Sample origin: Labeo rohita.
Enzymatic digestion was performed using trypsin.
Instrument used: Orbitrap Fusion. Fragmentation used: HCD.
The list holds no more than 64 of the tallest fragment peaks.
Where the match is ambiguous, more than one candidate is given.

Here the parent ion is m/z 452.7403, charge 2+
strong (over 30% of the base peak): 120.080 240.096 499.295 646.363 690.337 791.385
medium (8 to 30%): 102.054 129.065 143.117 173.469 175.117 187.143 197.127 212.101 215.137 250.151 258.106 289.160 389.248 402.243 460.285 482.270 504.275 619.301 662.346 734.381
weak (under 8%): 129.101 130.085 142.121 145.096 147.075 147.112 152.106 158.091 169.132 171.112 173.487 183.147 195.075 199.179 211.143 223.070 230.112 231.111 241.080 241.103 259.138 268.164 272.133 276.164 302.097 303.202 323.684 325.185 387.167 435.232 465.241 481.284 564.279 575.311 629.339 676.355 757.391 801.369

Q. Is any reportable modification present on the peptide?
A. None to report.

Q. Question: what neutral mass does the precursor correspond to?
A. 903.466 Da [(m/z − 1.00728) × 2].

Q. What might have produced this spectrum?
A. LTADDLTR [99%]

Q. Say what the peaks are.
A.
| m/z | ion |
|---|---|
| 175.117 | y1 |
| 276.164 | y2 |
| 389.248 | y3 |
| 504.275 | y4 |
| 619.301 | y5 |
| 690.337 | y6 |
| 791.385 | y7 |
| 215.137 | b2 |
| 158.091 | y1-NH3 |
| 259.138 | y2-NH3 |
| 197.127 | b2-H2O |
| 268.164 | b3-H2O |
| 187.143 | a2 |
| 302.097 | internal ADD |

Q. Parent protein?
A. Cytochrome b-c1 complex subunit mitochondrial-like protein (ROHU_028871, A0A498M3I4), residues 372 to 379.